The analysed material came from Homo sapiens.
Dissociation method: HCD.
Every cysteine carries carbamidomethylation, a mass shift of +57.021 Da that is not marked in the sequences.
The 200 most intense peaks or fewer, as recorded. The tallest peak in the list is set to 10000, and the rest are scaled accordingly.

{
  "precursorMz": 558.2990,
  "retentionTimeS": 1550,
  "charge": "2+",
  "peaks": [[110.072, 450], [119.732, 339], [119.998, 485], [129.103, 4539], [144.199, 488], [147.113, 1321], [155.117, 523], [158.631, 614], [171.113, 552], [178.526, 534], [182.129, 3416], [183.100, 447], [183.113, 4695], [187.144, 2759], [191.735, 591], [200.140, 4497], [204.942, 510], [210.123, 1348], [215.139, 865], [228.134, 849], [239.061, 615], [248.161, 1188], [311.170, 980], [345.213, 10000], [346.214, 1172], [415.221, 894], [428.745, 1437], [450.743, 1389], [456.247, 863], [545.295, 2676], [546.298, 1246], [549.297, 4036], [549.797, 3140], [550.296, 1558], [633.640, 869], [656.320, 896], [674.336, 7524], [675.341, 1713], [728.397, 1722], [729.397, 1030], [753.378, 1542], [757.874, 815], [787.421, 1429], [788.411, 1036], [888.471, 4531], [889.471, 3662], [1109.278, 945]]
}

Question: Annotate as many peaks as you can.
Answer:
y1 147.113
y2 248.161
y3 345.213
y5 545.295
y6 674.336
y7 787.421
y8 888.471
b2 228.134
y1-H2O 129.103
y4-H2O 456.247
y6-H2O 656.320
b2-H2O 210.123
b3-H2O 311.170
b7-H2O 753.378
a2 200.140
p-H2O²⁺ 549.297
TI-CO internal 187.144
TI internal 215.139
TIEA internal 415.221
y3+i 346.214
y5+i 546.298
p-H2O²⁺+i 549.797
p-H2O²⁺+2i 550.296
y6+i 675.341
y8+i 889.471

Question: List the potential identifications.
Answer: QVTIEAQ[Deamidated]PTK, probability 99%